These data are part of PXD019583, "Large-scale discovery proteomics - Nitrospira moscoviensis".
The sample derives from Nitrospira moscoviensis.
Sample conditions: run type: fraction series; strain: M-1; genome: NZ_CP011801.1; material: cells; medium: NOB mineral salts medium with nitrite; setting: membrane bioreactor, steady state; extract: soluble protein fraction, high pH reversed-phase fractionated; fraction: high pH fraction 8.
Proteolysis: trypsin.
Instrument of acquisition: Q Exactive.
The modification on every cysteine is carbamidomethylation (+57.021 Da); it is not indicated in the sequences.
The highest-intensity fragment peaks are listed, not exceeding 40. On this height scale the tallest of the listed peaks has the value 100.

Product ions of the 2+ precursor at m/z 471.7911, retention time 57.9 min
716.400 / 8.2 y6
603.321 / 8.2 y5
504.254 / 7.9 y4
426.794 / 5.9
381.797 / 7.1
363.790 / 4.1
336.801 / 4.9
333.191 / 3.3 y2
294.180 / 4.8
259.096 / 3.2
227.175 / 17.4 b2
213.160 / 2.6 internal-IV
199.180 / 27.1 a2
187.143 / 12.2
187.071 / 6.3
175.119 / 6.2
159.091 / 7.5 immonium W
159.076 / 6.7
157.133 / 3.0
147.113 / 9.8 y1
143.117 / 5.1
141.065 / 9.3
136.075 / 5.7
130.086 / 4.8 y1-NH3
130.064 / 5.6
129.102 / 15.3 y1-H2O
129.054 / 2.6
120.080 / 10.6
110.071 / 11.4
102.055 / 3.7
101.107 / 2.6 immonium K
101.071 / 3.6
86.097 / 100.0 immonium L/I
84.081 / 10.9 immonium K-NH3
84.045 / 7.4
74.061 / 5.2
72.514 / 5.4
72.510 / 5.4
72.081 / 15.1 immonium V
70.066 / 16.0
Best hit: ILIVGNWK
Confidence: confident, 99%
Elemental formula: C46H75N11O10
Monoisotopic mass: 941.5698 Da
Precursor mass error: -2.3 ppm
Backbone bonds with an ion: 5 of 7
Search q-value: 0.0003
Protein: Triosephosphate isomerase (tpiA, A0A0K2G987)
Position in protein: 4-11
Residues whose order the peaks leave open: G5-N6